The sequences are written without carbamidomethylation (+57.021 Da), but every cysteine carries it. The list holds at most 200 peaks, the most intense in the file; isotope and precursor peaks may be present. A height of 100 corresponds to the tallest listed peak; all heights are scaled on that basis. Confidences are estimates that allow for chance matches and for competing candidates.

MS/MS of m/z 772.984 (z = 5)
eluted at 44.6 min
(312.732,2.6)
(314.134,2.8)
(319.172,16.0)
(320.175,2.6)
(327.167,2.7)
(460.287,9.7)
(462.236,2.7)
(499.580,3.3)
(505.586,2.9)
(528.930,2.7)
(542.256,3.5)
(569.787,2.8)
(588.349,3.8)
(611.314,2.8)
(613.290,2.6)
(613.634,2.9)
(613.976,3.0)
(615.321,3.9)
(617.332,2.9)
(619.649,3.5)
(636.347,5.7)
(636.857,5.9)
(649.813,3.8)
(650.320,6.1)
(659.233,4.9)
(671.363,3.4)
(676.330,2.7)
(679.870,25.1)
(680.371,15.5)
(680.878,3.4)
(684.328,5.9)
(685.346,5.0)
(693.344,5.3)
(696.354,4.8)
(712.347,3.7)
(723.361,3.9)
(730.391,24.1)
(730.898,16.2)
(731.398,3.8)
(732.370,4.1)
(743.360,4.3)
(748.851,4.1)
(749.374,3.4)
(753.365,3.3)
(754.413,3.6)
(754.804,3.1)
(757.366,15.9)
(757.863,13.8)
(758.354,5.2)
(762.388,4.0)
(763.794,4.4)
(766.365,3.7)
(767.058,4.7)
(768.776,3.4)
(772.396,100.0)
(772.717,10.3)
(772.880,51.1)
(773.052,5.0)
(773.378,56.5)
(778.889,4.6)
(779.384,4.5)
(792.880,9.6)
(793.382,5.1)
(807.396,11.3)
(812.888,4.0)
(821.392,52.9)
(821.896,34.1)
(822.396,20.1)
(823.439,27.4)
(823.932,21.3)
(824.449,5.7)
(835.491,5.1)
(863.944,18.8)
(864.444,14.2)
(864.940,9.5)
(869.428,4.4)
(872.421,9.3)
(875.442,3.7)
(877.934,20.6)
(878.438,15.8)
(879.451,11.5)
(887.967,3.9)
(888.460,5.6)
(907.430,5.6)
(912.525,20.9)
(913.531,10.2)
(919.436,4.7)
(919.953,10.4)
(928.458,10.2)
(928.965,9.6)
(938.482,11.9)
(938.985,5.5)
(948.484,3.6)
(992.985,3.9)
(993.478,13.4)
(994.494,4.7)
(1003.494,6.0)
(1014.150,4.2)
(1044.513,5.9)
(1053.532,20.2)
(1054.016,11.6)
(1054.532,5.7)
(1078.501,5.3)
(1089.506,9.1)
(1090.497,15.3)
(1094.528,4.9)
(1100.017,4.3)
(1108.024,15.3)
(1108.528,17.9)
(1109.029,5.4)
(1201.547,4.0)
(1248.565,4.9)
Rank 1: QRRVEHNQSYSQAGITETEWTSGSSKGGPLQALTR isolated at M+1
Confidence in the match: 90%
PTMs: none
Molecular formula: C162H259N53O57
Backbone bonds with an ion: 16 of 34
Protein match: Lamina-associated polypeptide 2, isoforms beta/gamma (TMPO, P42167)
Observed mass: 3859.884 Da (M+1 peak)
Fragment ions: 460.287 is y4; 588.349 is y5; 912.525 is y9; 636.347 is y13(2+); 679.870 is y14(2+); 730.391 is y15(2+); 823.439 is y16(2+); 887.967 is y17(2+); 938.482 is y18(2+); 1053.532 is y20(2+); 649.813 is b10(2+); 693.344 is b11(2+); 757.366 is b12(2+); 792.880 is b13(2+); 528.930 is b13(3+); 821.392 is b14(2+); 877.934 is b15(2+); 928.458 is b16(2+); 992.985 is b17(2+); 1108.024 is b19(2+); 671.363 is y14-NH3(2+); 994.494 is y19-NH3(2+); 1044.513 is y20-H2O(2+); 684.328 is b11-H2O(2+); 748.851 is b12-NH3(2+); 812.888 is b14-NH3(2+); 869.428 is b15-NH3(2+); 919.953 is b16-NH3(2+); 650.320 is b10(2+) 13C; 680.371 is y14(2+) 13C; 680.878 is y14(2+) 13C2; 730.898 is y15(2+) 13C; 731.398 is y15(2+) 13C2; 757.863 is b12(2+) 13C; 793.382 is b13(2+) 13C; 821.896 is b14(2+) 13C; 822.396 is b14(2+) 13C2; 878.438 is b15(2+) 13C; 913.531 is y9 13C; 928.965 is b16(2+) 13C; 938.985 is y18(2+) 13C; 1108.528 is b19(2+) 13C; 1109.029 is b19(2+) 13C2

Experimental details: Taxonomy: Homo sapiens. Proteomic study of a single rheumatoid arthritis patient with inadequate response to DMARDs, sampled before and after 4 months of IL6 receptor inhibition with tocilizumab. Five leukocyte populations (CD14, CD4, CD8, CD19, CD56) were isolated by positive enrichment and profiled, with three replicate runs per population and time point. The sample: clinical group: rheumatoid arthritis; material: CD14+ monocytes; method: LC-MS/MS Q Exactive. Enzymatic digestion was performed using trypsin. Fragmented by HCD.